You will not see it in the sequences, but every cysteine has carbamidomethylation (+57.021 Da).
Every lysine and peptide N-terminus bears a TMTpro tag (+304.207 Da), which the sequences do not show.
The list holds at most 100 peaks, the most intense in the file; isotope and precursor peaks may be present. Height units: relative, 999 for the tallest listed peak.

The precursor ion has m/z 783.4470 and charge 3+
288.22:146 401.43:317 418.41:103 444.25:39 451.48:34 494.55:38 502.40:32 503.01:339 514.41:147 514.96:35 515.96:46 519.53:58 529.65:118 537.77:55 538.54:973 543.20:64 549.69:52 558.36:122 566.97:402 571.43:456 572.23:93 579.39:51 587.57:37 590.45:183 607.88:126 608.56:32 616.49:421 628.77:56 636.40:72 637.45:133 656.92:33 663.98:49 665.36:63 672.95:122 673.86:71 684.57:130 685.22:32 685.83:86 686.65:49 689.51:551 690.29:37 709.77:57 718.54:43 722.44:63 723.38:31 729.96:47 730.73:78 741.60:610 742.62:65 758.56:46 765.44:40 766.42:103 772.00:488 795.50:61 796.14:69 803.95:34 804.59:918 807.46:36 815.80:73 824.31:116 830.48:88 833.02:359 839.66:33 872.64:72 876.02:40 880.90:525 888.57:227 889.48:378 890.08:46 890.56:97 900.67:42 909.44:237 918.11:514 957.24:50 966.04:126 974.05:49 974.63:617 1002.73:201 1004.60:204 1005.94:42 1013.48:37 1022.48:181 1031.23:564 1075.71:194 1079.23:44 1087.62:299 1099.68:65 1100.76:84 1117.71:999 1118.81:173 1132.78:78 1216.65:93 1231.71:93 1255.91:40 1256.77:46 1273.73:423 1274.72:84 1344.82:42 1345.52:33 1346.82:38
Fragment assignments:
y2 288.22
y3 401.43
y4 514.41
y5 571.43
y6 684.57
y7 741.60
y8 888.57
y9 1002.73
y10 1117.71
y11 1216.65
y12 1273.73
y12 2+ 637.45
y13 1344.82
y13 2+ 672.95
y14 2+ 729.96
y16 2+ 830.48
b1 418.41
b2 519.53
b3 590.45
b4 689.51
b7 1004.60
b7 2+ 503.01
b8 1075.71
b8 2+ 538.54
b9 1132.78
b10 1231.71
b10 2+ 616.49
b11 1346.82
b13 2+ 804.59
b14 2+ 833.02
b15 2+ 889.48
b16 2+ 918.11
b17 2+ 974.63
b18 2+ 1031.23
b19 2+ 1087.62
y10-H2O 1099.68
y12-NH3 1256.77
b5-H2O 758.56
b6-H2O 872.64
b13-H2O 2+ 795.50
y5 iso1 572.23
y7 iso1 742.62
y10 iso1 1118.81
y12 iso1 1274.72
Matches:
#1 LTAVSNNAGVDNFGLGLLLR [secure]
Mods: only the fixed ones
Formula: C98[13C]7H175N27[15N]2O31
Error: +0.3 ppm
Intensity explained: 71%
Backbone bonds with an ion: 18 of 19
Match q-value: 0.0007
From protein: Succinyl-CoA:3-ketoacid coenzyme A transferase 1, mitochondrial (Oxct1, Q9D0K2)
Position in protein: 85-104
Specificity: one end was not made by the enzyme

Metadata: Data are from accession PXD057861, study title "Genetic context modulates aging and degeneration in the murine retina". Species of origin: Mus musculus. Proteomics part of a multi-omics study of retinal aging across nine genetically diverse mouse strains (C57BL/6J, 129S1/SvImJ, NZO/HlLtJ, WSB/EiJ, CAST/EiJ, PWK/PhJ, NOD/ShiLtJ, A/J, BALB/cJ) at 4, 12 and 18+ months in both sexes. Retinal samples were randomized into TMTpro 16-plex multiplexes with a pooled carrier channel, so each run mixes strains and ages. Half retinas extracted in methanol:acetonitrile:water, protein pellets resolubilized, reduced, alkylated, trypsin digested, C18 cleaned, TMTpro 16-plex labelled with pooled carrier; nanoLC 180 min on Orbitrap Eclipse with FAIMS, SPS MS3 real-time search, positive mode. Protein digestion was performed with trypsin. Data were collected with CID fragmentation on Orbitrap Eclipse. Expect fragment mass errors of up to 0.5 m/z.